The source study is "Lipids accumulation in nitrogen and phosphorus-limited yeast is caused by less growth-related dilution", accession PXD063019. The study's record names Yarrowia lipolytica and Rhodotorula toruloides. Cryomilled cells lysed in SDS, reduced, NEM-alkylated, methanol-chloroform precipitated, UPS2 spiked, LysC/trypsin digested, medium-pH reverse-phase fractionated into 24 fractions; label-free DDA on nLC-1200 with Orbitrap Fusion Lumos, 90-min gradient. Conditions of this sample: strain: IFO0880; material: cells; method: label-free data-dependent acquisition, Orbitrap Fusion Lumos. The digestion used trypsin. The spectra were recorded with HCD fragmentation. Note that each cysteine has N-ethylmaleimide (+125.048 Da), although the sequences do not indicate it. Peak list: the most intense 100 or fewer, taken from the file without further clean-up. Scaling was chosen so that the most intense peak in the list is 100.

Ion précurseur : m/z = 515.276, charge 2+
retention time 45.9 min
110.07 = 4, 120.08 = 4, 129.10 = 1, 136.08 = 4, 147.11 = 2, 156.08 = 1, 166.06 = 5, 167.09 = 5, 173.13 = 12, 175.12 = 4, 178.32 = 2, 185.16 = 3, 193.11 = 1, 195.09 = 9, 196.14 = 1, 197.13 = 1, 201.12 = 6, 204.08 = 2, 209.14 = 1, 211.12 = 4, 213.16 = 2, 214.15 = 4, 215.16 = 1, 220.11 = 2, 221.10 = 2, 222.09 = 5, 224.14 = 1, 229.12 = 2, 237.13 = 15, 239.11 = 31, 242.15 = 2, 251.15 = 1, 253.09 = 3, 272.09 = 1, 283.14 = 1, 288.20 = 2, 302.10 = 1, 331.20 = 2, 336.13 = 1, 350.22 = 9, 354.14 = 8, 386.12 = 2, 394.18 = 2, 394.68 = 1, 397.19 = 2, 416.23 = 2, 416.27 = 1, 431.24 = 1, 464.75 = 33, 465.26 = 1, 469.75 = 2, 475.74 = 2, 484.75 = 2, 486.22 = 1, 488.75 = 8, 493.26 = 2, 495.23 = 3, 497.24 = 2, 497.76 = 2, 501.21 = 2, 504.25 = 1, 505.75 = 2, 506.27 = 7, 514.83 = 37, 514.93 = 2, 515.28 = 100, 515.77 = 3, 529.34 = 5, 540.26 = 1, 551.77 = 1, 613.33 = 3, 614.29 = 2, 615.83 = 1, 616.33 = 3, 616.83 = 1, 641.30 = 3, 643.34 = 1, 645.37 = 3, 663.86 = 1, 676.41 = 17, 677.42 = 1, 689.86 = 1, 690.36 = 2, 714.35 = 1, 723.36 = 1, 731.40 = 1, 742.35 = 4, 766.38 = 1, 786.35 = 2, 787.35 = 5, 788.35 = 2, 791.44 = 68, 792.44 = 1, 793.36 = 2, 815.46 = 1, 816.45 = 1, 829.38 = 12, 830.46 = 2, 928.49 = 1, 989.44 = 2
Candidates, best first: {"THDFLQLR": "99%"}
Modified residues: none
Formula: C46H72N14O13
Theoretical neutral mass: 1028.5403 Da
Bonds covered: 7 of 7
Source protein: Uncharacterized protein (FGENESH: predicted gene_1.396, A0A0K3C7S4)
Position in protein: 278-285
Organism: Rhodotorula toruloides
Measured neutral mass: 1028.537 Da
Order taken from the database: none
Annotated peaks: [(515.28, "p++"), (791.44, "y6"), (464.75, "y7++"), (239.11, "b2"), (676.41, "y5"), (354.14, "b3"), (506.27, "p-H2O++"), (529.34, "y4"), (211.12, "a2"), (110.07, "imm H"), (175.12, "y1"), (742.35, "b6"), (120.08, "imm F"), (214.15, "int. LQ-CO"), (515.77, "p++ 13C"), (253.09, "int. HD"), (288.20, "y2"), (501.21, "b4"), (614.29, "b5"), (242.15, "int. LQ"), (221.10, "b2-H2O"), (336.13, "b3-H2O"), (792.44, "y6 13C"), (215.16, "int. LQ-CO 13C"), (677.42, "y5 13C"), (928.49, "y7"), (714.35, "a6")]